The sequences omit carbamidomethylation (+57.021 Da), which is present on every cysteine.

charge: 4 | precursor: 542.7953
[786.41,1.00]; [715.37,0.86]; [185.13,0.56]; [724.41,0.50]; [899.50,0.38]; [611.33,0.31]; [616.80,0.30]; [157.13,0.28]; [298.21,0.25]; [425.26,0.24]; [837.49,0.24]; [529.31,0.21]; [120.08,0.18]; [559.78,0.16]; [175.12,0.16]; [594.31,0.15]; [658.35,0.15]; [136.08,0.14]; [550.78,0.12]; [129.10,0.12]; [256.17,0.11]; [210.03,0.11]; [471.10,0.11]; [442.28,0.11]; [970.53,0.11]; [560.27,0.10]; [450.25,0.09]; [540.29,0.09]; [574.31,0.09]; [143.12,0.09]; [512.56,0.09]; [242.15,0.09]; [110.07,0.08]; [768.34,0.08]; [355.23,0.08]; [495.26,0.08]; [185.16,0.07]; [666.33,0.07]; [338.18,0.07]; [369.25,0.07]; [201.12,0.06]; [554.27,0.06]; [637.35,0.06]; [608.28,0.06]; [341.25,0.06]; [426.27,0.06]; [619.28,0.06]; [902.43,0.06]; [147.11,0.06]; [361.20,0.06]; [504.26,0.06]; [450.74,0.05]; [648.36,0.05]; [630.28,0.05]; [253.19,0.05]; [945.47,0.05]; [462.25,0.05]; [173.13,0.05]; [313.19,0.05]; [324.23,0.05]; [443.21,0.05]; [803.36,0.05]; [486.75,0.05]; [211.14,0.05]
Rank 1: LSHVHISESQNVIIADHIR
Assignment confidence: almost certain, 99%
Alternatives: n/a
Modifications: none
Chemical formula: C94H154N30O29
Mass error: +1.1 ppm
Matched intensity: 28%
Backbone bonds with an ion: 11 of 18
Neutral mass: 2167.152 Da
Annotated peaks:
y1	175.12
y3	425.26
y4	540.29
y5	611.33
y6	724.41
y7	837.49
b2	201.12
b3	338.18
b5	574.31
b10++	559.78
b11++	616.80
b12++	666.33
b9-H2O++	486.75
b10-H2O++	550.78
b11-NH3++	608.28
a2	173.13
immonium H	110.07
Likely interfering peptide: LAIAGESGPLR, 2+, precursor 542.31. Ions: b2 185.13, b3 298.21, b4 369.25, b5 426.27, y4 442.28, y5 529.31, y6 658.35, y7 715.37, y8 786.41, y9 899.50, y10 970.53

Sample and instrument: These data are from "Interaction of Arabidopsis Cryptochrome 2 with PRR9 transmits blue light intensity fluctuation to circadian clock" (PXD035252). Species sampled: Arabidopsis thaliana. Two-week-old PRR9:PRR9-GFP seedlings, 5 h blue light; GFP-Trap immunoprecipitation, on-bead trypsin digestion; 20 cm EASY-Spray C18 nanoLC, 75 min gradient; Orbitrap Fusion Lumos DDA with HCD; Proteome Discoverer 2.4 with phosphorylation as variable modification. The enzyme used for digestion was trypsin. Instrument: Orbitrap Fusion Lumos; fragmentation: HCD.